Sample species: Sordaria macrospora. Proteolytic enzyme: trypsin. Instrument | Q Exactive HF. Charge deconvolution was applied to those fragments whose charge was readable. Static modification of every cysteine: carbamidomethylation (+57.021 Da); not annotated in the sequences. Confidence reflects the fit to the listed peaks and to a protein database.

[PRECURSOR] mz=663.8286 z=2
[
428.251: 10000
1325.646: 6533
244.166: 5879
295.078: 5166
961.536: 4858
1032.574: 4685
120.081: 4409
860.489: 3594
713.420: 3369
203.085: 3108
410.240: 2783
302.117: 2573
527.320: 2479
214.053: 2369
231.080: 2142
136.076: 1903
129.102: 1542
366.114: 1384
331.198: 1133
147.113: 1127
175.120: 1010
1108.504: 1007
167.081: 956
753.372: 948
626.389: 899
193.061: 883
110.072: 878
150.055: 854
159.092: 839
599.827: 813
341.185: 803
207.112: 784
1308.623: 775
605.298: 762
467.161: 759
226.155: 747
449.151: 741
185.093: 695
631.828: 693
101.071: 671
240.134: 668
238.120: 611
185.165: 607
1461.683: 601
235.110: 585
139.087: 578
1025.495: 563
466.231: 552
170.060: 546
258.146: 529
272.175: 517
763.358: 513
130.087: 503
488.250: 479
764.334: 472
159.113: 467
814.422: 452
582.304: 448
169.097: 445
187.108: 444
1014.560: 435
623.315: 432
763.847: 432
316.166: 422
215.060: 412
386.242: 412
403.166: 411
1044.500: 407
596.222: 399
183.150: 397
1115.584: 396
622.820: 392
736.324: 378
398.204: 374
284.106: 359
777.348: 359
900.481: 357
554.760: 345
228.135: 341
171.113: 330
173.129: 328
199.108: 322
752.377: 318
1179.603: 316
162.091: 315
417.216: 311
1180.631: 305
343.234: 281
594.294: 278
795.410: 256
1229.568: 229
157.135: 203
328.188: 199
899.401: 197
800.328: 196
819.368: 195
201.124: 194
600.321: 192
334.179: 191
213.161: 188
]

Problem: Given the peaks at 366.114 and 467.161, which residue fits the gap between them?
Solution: The interval measures 101.047 and matches threonine (T), residue mass 101.048.

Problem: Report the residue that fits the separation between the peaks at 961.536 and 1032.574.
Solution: The residue matching the gap of 71.038 is alanine (A), residue mass 71.037.

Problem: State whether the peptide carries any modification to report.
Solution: Reportable modification: yes; oxidation on M1 and oxidation on M2.

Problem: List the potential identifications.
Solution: M(+15.99)M(+15.99)ATFSVVPSPK
Confidence in the match: 0.90

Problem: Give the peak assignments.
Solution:
ion	m/z
y4	428.251
y2	244.166
b2	295.078
y9	961.536
y10	1032.574
imm. F	120.081
y8	860.489
y7	713.420
y4-18	410.240
b3-64	302.117
y5	527.320
b2-64	231.080
y1-18	129.102
b3	366.114
y3	331.198
y1	147.113
int PS-18	167.081
y6	626.389
b4	467.161
y2-18	226.155
b4-18	449.151
int PS	185.093
p-64^2	631.828
y1-17	130.087
int SV-28	159.113
int SV-18	169.097
int SV	187.108
y10-18	1014.560
int FSV-18	316.166
b4-64	403.166
b5-18	596.222
y11	1179.603
b8	899.401
b7	800.328
int FSV	334.179

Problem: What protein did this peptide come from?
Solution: Tubulin beta chain (SMACR_00640, A0A8S8ZB69), residues 117 to 128 (other genes whose proteins hold it: 1).

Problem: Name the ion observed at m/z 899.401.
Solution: That peak, m/z 899.401, is b8: the first 8 residues (MMATFSVV), charge 1+.

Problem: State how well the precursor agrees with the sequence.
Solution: Expected m/z 663.8252; deviation +5.0 ppm.